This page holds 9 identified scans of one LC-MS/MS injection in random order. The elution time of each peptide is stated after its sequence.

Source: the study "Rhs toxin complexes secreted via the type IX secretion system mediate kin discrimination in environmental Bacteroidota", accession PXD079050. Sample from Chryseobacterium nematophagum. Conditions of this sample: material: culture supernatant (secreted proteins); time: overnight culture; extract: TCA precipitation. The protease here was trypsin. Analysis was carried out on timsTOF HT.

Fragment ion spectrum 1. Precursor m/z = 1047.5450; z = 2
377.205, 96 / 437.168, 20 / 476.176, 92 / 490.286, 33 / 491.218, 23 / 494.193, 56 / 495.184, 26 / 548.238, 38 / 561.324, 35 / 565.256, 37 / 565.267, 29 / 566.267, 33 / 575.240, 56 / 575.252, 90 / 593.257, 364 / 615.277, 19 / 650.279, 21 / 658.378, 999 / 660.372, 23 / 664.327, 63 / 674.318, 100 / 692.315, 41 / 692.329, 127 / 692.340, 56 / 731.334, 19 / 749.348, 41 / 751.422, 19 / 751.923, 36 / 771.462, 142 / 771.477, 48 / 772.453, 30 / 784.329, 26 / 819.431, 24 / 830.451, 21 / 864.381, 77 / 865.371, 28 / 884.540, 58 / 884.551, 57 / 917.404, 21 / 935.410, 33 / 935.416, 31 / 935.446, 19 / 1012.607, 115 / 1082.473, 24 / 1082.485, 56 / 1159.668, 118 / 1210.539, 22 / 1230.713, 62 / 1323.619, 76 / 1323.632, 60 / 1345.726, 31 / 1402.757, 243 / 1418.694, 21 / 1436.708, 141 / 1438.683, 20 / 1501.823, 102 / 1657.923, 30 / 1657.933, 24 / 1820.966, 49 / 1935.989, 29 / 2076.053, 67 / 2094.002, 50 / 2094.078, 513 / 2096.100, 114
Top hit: SADYGVVGDAFQIIPALTEK, very high
Matched peaks: 377.21 = y3, 437.17 = b4, 476.18 = b5-H2O, 490.29 = y4, 494.19 = b5, 561.32 = y5, 575.24 = b6-H2O, 593.26 = b6, 658.38 = y6, 664.33 = a7, 674.32 = b7-H2O, 692.33 = b7, 731.33 = b8-H2O, 749.35 = b8, 751.42 = y14++, 771.46 = y7, 864.38 = b9, 884.54 = y8, 917.40 = b10-H2O, 935.41 = b10, 1012.61 = y9, 1082.49 = b11, 1159.67 = y10, 1210.54 = b12, 1230.71 = y11, 1323.62 = b13, 1345.73 = y12, 1402.76 = y13, 1418.69 = b14-H2O, 1436.71 = b14, 1501.82 = y14, 1657.92 = y16, 1820.97 = y17, 1935.99 = y18, 2094.08 = p
Recorded at 63.8 min

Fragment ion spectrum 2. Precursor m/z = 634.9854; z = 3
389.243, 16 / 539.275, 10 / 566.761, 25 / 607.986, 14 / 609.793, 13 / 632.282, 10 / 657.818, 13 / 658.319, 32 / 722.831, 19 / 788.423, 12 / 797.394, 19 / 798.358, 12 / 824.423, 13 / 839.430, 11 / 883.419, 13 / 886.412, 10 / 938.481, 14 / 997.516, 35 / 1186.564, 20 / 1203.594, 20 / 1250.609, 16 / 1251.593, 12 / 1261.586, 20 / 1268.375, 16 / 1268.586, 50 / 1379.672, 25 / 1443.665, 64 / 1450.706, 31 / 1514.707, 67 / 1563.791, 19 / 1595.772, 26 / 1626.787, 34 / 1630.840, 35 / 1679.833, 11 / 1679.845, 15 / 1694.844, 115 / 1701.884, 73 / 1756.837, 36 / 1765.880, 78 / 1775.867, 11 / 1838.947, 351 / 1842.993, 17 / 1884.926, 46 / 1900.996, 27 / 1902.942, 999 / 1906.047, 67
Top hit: HAVTRFPETM[Oxidation]QEALEK, very high
Matched peaks: 389.24 = y3, 657.82 = b11++, 938.48 = b8, 1186.56 = b10, 1379.67 = b12-CH4SO, 1443.67 = b12, 1450.71 = b13-CH4SO, 1514.71 = b13, 1563.79 = b14-CH4SO, 1595.77 = y13, 1630.84 = y14-CH4SO, 1694.84 = y14, 1701.88 = y15-CH4SO, 1756.84 = b15, 1765.88 = y15, 1902.94 = p
Recorded at 26.1 min

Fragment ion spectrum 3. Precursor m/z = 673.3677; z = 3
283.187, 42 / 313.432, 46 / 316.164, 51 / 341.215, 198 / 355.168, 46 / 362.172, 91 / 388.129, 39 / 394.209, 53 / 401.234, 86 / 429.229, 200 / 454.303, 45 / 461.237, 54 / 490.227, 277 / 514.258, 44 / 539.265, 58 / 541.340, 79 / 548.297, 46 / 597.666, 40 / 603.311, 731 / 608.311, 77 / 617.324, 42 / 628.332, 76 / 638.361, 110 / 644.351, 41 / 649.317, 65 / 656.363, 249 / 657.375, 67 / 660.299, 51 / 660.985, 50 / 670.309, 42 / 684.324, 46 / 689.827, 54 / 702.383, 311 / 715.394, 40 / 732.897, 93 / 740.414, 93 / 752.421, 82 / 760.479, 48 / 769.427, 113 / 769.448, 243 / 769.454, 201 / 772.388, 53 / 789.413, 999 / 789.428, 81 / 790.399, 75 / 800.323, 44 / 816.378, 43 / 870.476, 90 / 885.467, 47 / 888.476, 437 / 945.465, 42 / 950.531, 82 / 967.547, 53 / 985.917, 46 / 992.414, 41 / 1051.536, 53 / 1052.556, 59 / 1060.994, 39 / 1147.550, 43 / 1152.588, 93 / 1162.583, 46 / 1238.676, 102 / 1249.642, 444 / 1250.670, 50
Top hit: NILISDIPTYVSVLNDGGK, very high
Matched peaks: 341.22 = b3, 362.17 = int. PTY, 454.30 = b4, 461.24 = int. PTYV, 490.23 = y5, 541.34 = b5, 603.31 = y6, 638.36 = b6-H2O, 656.36 = b6, 702.38 = y7, 752.42 = b7-NH3, 769.45 = b7, 772.39 = y8-NH3, 789.41 = y8, 870.48 = y9-H2O, 888.48 = y9, 950.53 = b9-NH3, 967.55 = b9, 1051.54 = y10, 1152.59 = y11, 1249.64 = y12
Recorded at 59.7 min

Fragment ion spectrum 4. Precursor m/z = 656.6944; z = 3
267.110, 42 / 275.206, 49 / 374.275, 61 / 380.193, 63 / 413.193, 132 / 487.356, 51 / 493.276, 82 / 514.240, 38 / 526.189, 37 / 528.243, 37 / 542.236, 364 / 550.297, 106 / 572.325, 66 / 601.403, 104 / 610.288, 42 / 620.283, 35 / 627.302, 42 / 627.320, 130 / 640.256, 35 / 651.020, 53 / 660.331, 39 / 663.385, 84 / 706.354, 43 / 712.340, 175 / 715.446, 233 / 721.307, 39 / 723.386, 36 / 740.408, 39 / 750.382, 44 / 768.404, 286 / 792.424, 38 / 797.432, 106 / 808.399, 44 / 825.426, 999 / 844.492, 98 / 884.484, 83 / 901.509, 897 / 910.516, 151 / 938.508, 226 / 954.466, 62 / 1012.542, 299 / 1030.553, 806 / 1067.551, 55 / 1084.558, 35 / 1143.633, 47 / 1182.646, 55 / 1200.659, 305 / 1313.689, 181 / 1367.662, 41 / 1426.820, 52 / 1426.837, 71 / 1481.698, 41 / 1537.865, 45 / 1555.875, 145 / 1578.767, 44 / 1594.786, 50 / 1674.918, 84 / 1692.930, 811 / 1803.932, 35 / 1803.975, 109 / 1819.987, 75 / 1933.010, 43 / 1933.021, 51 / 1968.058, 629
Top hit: FQHELIGIEGENNLVKK, very high
Matched peaks: 267.11 = int. HE, 275.21 = y2, 374.28 = y3, 380.19 = int. HEL, 413.19 = b3, 487.36 = y4, 493.28 = int. HELI, 514.24 = a4, 542.24 = b4, 572.33 = y10++, 601.40 = y5, 651.02 = p-NH3+++, 715.45 = y6, 740.41 = a6, 768.40 = b6, 797.43 = a7, 808.40 = b7-NH3, 825.43 = b7, 844.49 = y7, 884.48 = y8-NH3, 901.51 = y8, 910.52 = a8, 938.51 = b8, 1012.54 = y9-H2O, 1030.55 = y9, 1067.55 = b9, 1143.63 = y10, 1182.65 = y11-H2O, 1200.66 = y11, 1367.66 = b12, 1426.82 = y13, 1481.70 = b13, 1537.87 = y14-H2O, 1555.88 = y14, 1594.79 = b14, 1674.92 = y15-H2O, 1692.93 = y15, 1803.93 = b16-H2O, 1803.98 = y16-NH3, 1968.06 = p
Recorded at 34.6 min

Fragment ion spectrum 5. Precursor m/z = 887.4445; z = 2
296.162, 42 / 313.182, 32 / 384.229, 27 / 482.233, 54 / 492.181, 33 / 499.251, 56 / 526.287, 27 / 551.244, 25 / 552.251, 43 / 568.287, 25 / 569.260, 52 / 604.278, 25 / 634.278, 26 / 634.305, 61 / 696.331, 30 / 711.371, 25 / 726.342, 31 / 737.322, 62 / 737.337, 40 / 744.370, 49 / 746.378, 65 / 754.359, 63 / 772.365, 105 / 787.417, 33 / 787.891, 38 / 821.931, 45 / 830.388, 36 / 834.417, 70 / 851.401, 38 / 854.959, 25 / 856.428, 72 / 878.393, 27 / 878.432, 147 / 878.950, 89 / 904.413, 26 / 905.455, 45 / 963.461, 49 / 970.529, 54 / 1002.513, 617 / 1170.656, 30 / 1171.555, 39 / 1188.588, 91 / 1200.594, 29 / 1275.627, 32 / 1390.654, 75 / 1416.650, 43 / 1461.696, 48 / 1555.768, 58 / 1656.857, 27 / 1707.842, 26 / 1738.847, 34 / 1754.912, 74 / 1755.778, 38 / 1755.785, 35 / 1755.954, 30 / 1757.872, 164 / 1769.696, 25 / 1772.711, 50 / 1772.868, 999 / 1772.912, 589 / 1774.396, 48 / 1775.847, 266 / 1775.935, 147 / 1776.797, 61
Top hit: QAIADSWPASIDDSVAK, very high
Matched peaks: 296.16 = b3-NH3, 313.18 = b3, 384.23 = b4, 482.23 = b5-NH3, 499.25 = b5, 569.26 = b6-NH3, 634.31 = y6, 744.37 = a7, 754.36 = b7-H2O, 772.37 = b7, 787.89 = y15++, 834.42 = y8, 851.40 = b8-H2O, 878.43 = p-H2O++, 905.46 = y9, 1002.51 = y10, 1171.56 = y11-NH3, 1188.59 = y11, 1275.63 = y12, 1390.65 = y13, 1461.70 = y14
Recorded at 42.7 min

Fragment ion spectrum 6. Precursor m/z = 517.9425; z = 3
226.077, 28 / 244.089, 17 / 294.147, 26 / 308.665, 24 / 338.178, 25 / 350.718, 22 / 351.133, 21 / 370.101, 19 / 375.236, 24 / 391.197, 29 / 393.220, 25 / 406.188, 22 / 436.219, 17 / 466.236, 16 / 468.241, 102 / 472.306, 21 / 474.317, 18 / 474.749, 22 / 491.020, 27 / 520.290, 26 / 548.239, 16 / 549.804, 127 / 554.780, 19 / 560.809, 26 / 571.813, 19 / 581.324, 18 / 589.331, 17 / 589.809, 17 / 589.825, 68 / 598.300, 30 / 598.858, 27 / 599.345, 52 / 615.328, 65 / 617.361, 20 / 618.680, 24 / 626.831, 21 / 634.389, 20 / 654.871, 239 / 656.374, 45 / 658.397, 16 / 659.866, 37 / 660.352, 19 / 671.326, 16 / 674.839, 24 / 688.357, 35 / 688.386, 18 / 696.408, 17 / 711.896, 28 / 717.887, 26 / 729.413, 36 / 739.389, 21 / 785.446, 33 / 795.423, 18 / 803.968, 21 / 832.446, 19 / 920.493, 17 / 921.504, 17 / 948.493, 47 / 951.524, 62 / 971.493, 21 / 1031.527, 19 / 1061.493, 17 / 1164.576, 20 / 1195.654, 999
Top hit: ENLPFRVDLGYTK, very high
Matched peaks: 244.09 = b2, 393.22 = y3-H2O, 436.22 = b4-H2O, 468.24 = y4, 549.80 = y9++, 581.32 = y5, 589.33 = y10-H2O++, 589.81 = y10-NH3++, 615.33 = int. PFRVD, 654.87 = y11++, 711.90 = y12++, 739.39 = b6-H2O, 795.42 = y7, 951.52 = y8, 971.49 = b8, 1195.65 = y10
Recorded at 43.5 min

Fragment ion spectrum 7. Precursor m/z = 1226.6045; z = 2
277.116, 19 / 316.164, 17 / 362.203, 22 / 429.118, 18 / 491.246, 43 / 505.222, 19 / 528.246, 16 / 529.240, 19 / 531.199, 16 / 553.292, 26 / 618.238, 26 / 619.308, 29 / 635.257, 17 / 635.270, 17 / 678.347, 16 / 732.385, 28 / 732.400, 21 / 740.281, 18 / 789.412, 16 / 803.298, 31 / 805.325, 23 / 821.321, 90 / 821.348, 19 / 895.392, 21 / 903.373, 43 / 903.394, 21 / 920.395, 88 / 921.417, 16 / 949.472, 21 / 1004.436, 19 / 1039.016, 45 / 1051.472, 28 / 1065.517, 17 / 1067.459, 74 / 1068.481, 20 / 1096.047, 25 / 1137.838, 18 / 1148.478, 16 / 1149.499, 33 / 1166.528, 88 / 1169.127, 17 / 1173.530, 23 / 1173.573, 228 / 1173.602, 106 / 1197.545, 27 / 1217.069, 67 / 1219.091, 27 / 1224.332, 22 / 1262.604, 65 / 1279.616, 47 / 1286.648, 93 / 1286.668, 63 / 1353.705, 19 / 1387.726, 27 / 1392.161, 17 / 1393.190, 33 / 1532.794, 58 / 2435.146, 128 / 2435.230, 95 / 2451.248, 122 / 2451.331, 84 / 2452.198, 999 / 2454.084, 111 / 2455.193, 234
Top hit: FNNQMGEVFVLPQSELQENTK, very high
Matched peaks: 362.20 = y3, 491.25 = y4, 618.24 = b5-NH3, 619.31 = y5, 635.26 = b5, 732.39 = y6, 821.32 = b7, 903.37 = b8-NH3, 920.40 = b8, 1039.02 = y18++, 1067.46 = b9, 1096.05 = y19++, 1149.50 = b10-NH3, 1166.53 = b10, 1173.57 = y10, 1262.60 = b11-NH3, 1279.62 = b11, 1286.67 = y11, 1532.79 = y13
Recorded at 51.7 min

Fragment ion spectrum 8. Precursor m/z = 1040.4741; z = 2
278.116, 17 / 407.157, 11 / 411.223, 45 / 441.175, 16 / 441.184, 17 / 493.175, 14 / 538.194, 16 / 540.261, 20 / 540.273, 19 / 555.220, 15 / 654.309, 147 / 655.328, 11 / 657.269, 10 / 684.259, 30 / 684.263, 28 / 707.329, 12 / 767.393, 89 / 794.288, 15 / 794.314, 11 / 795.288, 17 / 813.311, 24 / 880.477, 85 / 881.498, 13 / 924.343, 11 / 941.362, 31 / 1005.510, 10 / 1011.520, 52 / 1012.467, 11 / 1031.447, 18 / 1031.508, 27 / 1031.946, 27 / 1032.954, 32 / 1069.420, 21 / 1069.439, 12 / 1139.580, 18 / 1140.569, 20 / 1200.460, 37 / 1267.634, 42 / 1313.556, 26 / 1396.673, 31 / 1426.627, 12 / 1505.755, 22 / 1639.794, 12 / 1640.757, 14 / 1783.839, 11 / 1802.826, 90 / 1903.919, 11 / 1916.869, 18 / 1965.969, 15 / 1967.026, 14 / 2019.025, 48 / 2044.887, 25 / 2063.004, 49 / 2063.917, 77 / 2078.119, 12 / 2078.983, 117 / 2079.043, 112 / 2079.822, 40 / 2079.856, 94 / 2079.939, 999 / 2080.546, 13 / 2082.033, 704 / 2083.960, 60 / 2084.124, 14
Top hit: YNYNEEQQMLLNETYK, very high
Matched peaks: 278.12 = b2, 407.16 = int. YNE, 411.22 = y3, 441.18 = b3, 538.19 = b4-NH3, 540.26 = y4, 555.22 = b4, 654.31 = y5, 684.26 = b5, 767.39 = y6, 795.29 = b6-H2O, 813.31 = b6, 880.48 = y7, 924.34 = b7-NH3, 941.36 = b7, 1011.52 = y8, 1031.95 = p-NH3++, 1069.42 = b8, 1139.58 = y9, 1200.46 = b9, 1267.63 = y10, 1313.56 = b10, 1396.67 = y11, 1426.63 = b11, 1802.83 = y14, 1916.87 = y15, 2079.94 = p
Recorded at 40.7 min

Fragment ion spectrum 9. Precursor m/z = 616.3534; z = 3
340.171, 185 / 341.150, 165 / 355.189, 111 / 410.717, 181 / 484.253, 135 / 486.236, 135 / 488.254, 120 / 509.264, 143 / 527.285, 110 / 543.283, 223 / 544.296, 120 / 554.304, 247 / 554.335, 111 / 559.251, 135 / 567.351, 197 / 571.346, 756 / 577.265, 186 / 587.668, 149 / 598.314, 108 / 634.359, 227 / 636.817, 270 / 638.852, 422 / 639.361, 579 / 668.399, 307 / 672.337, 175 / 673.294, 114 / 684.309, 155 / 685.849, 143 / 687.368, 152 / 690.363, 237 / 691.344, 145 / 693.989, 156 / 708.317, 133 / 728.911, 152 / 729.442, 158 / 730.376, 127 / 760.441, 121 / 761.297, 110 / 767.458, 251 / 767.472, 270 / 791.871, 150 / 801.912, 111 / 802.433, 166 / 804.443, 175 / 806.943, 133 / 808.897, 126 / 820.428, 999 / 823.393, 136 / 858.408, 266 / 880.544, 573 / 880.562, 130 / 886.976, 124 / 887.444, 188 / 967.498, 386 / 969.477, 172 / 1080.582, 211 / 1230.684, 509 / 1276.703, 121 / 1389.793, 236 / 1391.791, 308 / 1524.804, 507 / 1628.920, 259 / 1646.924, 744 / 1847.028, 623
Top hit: SIEKLPVLFGEKDIMK, very high
Matched peaks: 410.72 = y7++, 484.25 = y8++, 488.25 = y4-H2O, 571.35 = b5, 634.36 = y5, 638.85 = y11++, 668.40 = b6, 728.91 = b13++, 767.47 = b7, 820.43 = y7, 880.54 = b8, 967.50 = y8, 1080.58 = y9, 1276.70 = y11, 1389.79 = y12, 1628.92 = y14-H2O, 1646.92 = y14
Recorded at 45.3 min